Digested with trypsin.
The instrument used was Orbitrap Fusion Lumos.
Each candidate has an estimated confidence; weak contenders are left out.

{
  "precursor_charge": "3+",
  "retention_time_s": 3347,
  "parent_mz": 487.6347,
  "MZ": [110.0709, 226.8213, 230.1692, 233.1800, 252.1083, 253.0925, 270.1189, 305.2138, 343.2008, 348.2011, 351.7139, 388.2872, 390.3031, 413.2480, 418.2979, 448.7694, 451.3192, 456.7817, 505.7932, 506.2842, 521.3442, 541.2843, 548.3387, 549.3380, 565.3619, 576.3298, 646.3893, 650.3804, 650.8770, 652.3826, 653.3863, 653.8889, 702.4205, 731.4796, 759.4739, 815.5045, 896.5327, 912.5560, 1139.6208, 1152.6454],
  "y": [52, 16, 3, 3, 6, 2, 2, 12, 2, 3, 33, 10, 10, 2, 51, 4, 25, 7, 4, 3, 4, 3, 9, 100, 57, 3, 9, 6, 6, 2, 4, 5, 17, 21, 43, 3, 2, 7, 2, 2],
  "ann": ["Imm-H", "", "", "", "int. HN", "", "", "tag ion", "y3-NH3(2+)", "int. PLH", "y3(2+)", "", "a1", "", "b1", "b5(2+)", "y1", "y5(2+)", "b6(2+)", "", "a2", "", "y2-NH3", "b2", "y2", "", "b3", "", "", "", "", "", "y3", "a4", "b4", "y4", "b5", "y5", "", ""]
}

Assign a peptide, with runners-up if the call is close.
[TMTpro]-LMPLHNK[TMTpro] 99%

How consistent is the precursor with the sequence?
The expected m/z is 487.6350, making the error -0.5 ppm.

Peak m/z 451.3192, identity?
m/z 451.3192 corresponds to y1, i.e. the last residue (K), charge 1+.

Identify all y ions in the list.
y1, y2, y3, y4 and y5.

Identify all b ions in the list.
b1, b2, b3, b4, b5 and b6.